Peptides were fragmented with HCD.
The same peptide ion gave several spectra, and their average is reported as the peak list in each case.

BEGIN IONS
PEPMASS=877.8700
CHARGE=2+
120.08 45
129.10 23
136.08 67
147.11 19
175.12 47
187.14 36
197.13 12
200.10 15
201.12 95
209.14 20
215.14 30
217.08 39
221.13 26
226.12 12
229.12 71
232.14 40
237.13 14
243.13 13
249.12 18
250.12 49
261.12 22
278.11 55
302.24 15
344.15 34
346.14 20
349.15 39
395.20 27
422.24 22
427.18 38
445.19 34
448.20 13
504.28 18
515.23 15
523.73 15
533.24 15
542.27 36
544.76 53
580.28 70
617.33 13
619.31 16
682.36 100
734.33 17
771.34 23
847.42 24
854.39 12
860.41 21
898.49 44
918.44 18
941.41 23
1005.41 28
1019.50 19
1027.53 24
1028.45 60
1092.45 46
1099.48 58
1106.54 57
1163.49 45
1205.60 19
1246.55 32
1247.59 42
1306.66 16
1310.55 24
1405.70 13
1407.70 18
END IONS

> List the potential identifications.
DLDTFASSM(+15.99)NDFYGR (confidence 99%)

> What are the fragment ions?
201.12 = a2, 229.12 = b2, 136.08 = imm Y, 1028.45 = y9-CH4SO, 1099.48 = y10-CH4SO, 175.12 = y1, 1092.45 = y9, 1163.49 = y10, 120.08 = imm F, 232.14 = y2, 427.18 = b4-H2O, 542.27 = y4, 344.15 = b3, 445.19 = b4, 1246.55 = y11-CH4SO, 1005.41 = y8, 395.20 = y3, 1310.55 = y11, 941.41 = y8-CH4SO, 771.34 = y6, 854.39 = y7-CH4SO

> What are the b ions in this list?
b2, b3 and b4.

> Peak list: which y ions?
y1, y2, y3, y4, y6, y8, y9, y10 and y11.